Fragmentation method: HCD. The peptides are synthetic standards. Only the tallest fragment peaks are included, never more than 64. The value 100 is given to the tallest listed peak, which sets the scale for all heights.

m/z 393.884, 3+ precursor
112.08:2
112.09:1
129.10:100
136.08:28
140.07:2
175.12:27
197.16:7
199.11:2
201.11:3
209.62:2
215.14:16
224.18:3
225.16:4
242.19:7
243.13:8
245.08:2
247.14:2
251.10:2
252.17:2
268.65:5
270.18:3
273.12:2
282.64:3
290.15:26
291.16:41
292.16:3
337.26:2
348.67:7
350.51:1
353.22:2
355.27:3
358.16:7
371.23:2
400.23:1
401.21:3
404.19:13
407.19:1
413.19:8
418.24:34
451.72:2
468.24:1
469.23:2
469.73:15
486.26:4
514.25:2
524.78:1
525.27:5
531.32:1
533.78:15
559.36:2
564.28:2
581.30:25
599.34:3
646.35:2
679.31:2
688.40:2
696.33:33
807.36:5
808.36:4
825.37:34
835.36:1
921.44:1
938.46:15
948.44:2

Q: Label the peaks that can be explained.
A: 112.09 Imm-R-NH3, 136.08 Imm-Y, 175.12 y1, 201.11 y3-NH3²⁺, 209.62 y3²⁺, 215.14 int(LE-CO), 224.18 b2-H2O, 225.16 b2-NH3, 242.19 b2, 243.13 int(LE), 245.08 int(ED), 273.12 y2-NH3, 282.64 y4-NH3²⁺, 290.15 y2, 291.16 y4²⁺, 292.16 int(YK), 337.26 b3-H2O, 348.67 y5²⁺, 353.22 int(KLE-H2O), 355.27 b3, 358.16 int(LED), 371.23 int(KLE), 400.23 y3-H2O, 401.21 y3-NH3, 404.19 y6-H2O²⁺, 407.19 int(DYK), 413.19 y6²⁺, 418.24 y3, 469.73 y7²⁺, 486.26 int(KLED), 524.78 y8-H2O²⁺, 525.27 y8-NH3²⁺, 533.78 y8²⁺, 564.28 y4-NH3, 581.30 y4, 599.34 b5, 696.33 y5, 807.36 y6-H2O, 825.37 y6, 921.44 y7-NH3, 938.46 y7

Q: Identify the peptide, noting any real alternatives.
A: LKLEDYKDR
Reliability: 0.99
Lower-ranked matches: none close